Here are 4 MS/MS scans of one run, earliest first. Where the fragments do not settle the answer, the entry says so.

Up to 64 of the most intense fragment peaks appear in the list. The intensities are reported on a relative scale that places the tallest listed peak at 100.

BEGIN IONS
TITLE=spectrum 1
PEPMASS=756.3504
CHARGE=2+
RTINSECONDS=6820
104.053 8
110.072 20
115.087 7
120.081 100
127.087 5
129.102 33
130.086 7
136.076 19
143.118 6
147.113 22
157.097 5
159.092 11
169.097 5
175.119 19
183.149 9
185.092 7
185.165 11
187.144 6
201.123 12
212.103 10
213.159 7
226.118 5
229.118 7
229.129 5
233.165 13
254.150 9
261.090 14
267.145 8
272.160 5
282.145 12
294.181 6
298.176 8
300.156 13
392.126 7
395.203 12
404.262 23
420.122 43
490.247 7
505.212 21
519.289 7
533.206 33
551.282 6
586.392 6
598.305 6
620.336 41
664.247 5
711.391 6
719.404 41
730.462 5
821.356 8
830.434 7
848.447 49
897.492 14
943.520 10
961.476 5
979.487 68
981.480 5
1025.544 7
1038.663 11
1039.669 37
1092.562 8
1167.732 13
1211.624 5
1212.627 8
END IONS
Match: C(pyrocam)EFIMEVTDKTR (confidence 70%)
Fragment ions: 104.053: imm. M, 120.081: imm. F, 175.119: y1, 201.123: internal VT, 229.118: internal EV, 261.090: internal ME, 392.126: a3, 404.262: y3, 420.122: b3, 490.247: y8 2+, 505.212: a4, 519.289: y4, 533.206: b4, 620.336: y5, 664.247: b5, 719.404: y6, 830.434: y7-H2O, 848.447: y7, 961.476: y8-H2O, 979.487: y8, 1092.562: y9

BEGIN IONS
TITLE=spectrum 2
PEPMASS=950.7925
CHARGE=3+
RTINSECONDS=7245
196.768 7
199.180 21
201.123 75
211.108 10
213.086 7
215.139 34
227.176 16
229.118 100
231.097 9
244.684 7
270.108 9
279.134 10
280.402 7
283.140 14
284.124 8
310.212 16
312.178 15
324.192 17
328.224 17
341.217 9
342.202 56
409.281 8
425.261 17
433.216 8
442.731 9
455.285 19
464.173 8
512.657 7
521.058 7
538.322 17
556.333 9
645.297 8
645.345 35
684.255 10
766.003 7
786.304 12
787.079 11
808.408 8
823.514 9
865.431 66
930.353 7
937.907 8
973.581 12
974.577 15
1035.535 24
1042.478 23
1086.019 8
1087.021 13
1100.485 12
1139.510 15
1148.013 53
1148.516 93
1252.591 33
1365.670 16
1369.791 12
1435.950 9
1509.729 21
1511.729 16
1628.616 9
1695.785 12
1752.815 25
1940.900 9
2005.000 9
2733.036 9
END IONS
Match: EVIITPN(deam)GSWGGEGSLGC(cam)GIGYGYLHR (confidence 90%)
Mods: deamidation on N7 and carbamidomethylation on C18; Chemical formula: C126H188N34O40S; Precursor mass error: +4.0 ppm
Fragment ions: 199.180: internal II-CO, 201.123: a2, 211.108: b2-H2O, 213.086: internal PN(deam), 215.139: internal IT, 227.176: internal II, 229.118: b2, 270.108: internal PN(deam)G, 310.212: internal IIT-H2O, 312.178: y2, 324.192: b3-H2O, 328.224: internal IIT, 342.202: b3, 425.261: y3, 433.216: y7 2+, 455.285: b4, 538.322: b5-H2O, 556.333: b5, 645.345: y5, 808.408: y6, 865.431: y7, 1035.535: y9, 1139.510: y22-NH3 2+, 1148.013: y22 2+, 1148.516: y22 2+ 13C, 1252.591: y11, 1365.670: y12, 1509.729: y14, 1695.785: y16, 1752.815: y17

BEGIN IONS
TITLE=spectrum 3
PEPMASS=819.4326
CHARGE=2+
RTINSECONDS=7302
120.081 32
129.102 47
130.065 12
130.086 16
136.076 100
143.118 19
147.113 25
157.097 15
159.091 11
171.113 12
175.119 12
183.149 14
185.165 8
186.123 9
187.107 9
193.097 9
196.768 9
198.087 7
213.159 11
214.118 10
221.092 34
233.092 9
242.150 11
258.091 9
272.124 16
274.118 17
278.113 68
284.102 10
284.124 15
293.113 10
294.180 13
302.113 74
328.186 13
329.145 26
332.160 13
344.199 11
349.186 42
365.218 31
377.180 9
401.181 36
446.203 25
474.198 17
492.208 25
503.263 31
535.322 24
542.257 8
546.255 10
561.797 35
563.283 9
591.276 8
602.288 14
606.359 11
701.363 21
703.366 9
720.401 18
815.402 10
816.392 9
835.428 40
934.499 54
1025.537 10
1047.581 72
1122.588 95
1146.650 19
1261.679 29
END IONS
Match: YGGVDVLVN(deam)NAGIAFK (confidence 98%)
Mods: deamidation on N9; Chemical formula: C75H116N18O23; Precursor mass error: +2.8 ppm
Fragment ions: 120.081: imm. F, 129.102: y1-H2O, 130.086: y1-NH3, 136.076: imm. Y, 143.118: internal GI-CO, 147.113: y1, 157.097: internal GV, 171.113: internal GI, 185.165: internal VL-CO, 193.097: a2, 213.159: internal VL, 214.118: internal GGV, 221.092: b2, 242.150: internal AGI, 272.124: internal GVD, 278.113: b3, 294.180: y2, 328.186: internal DVL, 329.145: internal VN(deam)N, 349.186: a4, 365.218: y3, 377.180: b4, 474.198: b5-H2O, 492.208: b5, 535.322: y5, 563.283: a6, 591.276: b6, 606.359: y6, 720.401: y7, 835.428: y8, 934.499: y9, 1047.581: y10, 1146.650: y11, 1261.679: y12

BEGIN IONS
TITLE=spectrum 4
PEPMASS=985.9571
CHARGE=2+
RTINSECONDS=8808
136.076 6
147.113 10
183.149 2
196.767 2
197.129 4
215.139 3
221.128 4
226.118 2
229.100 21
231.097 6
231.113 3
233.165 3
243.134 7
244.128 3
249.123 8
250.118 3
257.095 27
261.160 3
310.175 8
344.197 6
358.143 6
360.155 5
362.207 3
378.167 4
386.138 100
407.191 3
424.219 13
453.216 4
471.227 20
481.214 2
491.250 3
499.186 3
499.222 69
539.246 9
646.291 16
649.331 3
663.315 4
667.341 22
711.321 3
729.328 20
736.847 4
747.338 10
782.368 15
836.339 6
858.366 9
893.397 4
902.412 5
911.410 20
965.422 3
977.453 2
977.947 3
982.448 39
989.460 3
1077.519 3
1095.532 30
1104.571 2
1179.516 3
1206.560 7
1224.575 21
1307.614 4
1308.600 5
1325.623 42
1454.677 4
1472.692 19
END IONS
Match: C(pyrocam)LELFTELAEDKDNYK (confidence 75%)
Fragment ions: 136.076: imm. Y, 147.113: y1, 215.139: internal LE-CO, 221.128: internal FT-CO, 229.100: a2, 231.097: internal TE, 231.113: internal FT-H2O, 233.165: internal LF-CO, 243.134: internal LE, 244.128: internal DK, 249.123: internal FT, 257.095: b2, 261.160: internal LF, 310.175: y2, 344.197: internal LFT-H2O, 358.143: a3, 360.155: internal FTE-H2O, 362.207: internal LFT, 378.167: internal FTE, 386.138: b3, 407.191: y3-NH3, 424.219: y3, 471.227: a4, 481.214: b4-H2O, 491.250: internal ELFT, 499.222: b4, 539.246: y4, 646.291: b5, 649.331: y5-H2O, 663.315: y11 2+, 667.341: y5, 729.328: b6-H2O, 736.847: y12 2+, 747.338: b6, 782.368: y6, 858.366: b7-H2O, 893.397: y7-H2O, 911.410: y7, 965.422: y8-NH3, 982.448: y8, 989.460: b8, 1077.519: y9-H2O, 1095.532: y9, 1206.560: y10-H2O, 1224.575: y10, 1307.614: y11-H2O, 1308.600: y11-NH3, 1325.623: y11, 1454.677: y12-H2O, 1472.692: y12

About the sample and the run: The sample comes from Dicentrarchus labrax. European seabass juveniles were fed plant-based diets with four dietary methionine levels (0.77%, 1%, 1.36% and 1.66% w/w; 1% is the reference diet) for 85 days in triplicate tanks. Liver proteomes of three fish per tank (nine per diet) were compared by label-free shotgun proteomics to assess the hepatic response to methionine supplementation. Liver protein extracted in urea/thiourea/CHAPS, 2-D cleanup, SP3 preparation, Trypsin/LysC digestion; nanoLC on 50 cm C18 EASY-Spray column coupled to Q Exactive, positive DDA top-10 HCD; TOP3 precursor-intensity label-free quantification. Experimental condition: material: liver; time: 85 days of feeding. Proteolysis was carried out with trypsin. Tandem mass spectra were obtained on Q Exactive.